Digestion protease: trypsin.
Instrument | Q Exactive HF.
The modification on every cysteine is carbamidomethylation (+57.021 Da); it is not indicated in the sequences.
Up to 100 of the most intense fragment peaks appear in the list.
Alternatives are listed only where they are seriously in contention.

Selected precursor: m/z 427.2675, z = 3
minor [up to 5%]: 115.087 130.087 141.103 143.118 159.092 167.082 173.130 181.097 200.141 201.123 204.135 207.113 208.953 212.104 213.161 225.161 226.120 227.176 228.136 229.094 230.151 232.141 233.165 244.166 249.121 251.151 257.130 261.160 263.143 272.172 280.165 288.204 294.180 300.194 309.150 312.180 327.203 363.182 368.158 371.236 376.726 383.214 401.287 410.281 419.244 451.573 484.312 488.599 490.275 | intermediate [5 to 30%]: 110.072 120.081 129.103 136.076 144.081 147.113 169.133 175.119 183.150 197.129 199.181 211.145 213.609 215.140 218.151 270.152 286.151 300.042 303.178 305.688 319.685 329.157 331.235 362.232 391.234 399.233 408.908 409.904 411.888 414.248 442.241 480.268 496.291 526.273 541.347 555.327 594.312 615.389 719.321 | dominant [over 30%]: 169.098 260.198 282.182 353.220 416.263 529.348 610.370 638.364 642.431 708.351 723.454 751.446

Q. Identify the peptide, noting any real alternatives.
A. GDRLPVLLIQR
Reliability: 99%
Other possibilities: none in contention

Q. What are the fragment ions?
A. 175.12 y1+; 270.15 b5++; 286.15 y2-NH3+; 303.18 y2+; 319.69 b6++; 329.16 b3+; 399.23 y3-NH3+; 414.25 a4+; 416.26 y3+; 442.24 b4+; 529.35 y4+; 610.37 a6+; 638.36 b6+; 642.43 y5+; 723.45 a7+; 751.45 b7+

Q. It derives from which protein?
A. phosphoinositide 5-phosphatase (BN1205_036160, B6KGC2, Toxoplasma gondii), residues 253 to 263.

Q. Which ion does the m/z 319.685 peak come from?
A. m/z 319.685 = b6++; the first 6 residues (GDRLPV), charge 2+.

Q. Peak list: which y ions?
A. y1, y2, y3, y4 and y5.

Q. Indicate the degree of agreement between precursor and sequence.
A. That is an error of +2.7 ppm, since the calculated m/z is 427.2663.